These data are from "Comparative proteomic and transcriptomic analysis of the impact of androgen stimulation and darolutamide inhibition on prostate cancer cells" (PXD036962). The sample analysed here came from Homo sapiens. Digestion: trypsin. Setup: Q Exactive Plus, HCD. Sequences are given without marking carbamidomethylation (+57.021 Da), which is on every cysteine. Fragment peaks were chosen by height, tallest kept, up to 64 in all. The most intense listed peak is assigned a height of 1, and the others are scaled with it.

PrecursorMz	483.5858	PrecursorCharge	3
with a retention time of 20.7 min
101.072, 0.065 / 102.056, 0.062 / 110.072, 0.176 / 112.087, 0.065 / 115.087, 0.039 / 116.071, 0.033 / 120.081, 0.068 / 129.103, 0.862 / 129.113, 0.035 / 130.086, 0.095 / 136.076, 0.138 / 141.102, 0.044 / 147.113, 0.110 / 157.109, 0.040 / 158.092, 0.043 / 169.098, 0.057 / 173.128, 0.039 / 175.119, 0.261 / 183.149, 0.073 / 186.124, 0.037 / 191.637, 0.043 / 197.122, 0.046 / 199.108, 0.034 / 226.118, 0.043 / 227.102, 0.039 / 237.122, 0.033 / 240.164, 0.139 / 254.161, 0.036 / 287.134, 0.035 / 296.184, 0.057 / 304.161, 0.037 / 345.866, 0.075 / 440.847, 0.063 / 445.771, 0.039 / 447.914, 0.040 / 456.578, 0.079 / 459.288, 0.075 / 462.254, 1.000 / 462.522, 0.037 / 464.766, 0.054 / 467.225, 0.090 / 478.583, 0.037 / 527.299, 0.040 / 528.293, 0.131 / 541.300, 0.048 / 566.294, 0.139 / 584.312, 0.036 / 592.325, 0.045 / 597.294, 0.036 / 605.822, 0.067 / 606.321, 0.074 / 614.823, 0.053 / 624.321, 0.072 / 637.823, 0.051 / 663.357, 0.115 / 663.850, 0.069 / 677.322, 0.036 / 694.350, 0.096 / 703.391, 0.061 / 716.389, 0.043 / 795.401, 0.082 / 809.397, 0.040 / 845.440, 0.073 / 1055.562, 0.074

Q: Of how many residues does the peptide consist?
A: Peptide length = 11 residues.

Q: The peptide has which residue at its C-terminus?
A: Arginine, i.e. R.

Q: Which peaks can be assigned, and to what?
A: 101.07 = imm. Q | 102.06 = imm. E | 112.09 = imm. R-NH3 | 129.11 = a1 | 136.08 = imm. Y | 157.11 = b2++ | 158.09 = y1-NH3 | 175.12 = y1 | 197.12 = b3-NH3++ | 254.16 = b4++ | 287.13 = y2-NH3 | 296.18 = b2-NH3 | 304.16 = y2 | 462.25 = precursor-CH4SO+++ | 467.23 = y3 | 566.29 = y4 | 637.82 = b10++ | 677.32 = y5-NH3 | 694.35 = y5 | 795.40 = y6

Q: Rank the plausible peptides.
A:
1. RRPPM(ox)TQVYER, 0.99